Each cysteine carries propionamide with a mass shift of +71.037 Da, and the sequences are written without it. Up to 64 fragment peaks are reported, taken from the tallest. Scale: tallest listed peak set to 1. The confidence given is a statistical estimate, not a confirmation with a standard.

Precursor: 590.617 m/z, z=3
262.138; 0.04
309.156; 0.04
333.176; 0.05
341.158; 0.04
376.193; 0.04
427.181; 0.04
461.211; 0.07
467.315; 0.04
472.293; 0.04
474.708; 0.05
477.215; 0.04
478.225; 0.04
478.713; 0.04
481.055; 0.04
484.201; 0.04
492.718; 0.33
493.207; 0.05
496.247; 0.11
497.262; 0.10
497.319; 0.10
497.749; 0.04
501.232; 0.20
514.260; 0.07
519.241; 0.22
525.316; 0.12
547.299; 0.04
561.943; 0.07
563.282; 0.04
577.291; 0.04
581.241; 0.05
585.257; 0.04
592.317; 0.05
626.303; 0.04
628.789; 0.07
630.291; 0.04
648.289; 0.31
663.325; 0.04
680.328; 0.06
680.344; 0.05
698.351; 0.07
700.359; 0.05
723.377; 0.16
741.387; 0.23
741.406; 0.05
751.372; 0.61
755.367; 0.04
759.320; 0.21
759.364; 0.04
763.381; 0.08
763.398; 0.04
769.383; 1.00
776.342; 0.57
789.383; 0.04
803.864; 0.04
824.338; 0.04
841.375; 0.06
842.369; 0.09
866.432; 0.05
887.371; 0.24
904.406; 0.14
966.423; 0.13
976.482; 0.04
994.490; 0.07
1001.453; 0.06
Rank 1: EDLRPSAPQQEGEAS(+27.99)K
Assignment confidence: 0.90
Chemical formula: C72H116N22O30
Calculated mass: 1768.8228 Da
Explained intensity: 71%
Taxon: Homo sapiens
Measured neutral mass: 1768.829 Da
Residues the ladder does not order: E1-D2, L3-R4, P5-S6, G12-E13, S15-K16
Fragment assignments: 769.38 is b(7) | 751.37 is b(7)-H2O | 776.34 is y(7) | 492.72 is y(9)-NH3²⁺ | 648.29 is y(6) | 887.37 is y(8)-NH3 | 741.39 is a(7) | 519.24 is y(5) | 759.32 is y(7)-NH3 | 501.23 is y(9)²⁺ | 904.41 is y(8) | 496.25 is b(4)-H2O | 763.38 is y(14)²⁺ | 994.49 is b(9) | 698.35 is b(6) | 628.79 is y(12)²⁺ | 514.26 is b(4) | 1001.45 is y(9) | 680.34 is b(6)-H2O | 333.18 is y(3) | 866.43 is b(8) | 497.75 is b(9)²⁺ | 626.30 is b(11)²⁺ | 976.48 is b(9)-H2O | 376.19 is b(7)-H2O²⁺ | 341.16 is b(6)-NH3²⁺ | 262.14 is y(2) | 803.86 is b(15)-NH3²⁺

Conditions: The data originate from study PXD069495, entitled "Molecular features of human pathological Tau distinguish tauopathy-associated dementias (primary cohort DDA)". Origin (species): Homo sapiens. Digest: trypsin. Mass spectrometer used: timsTOF Pro.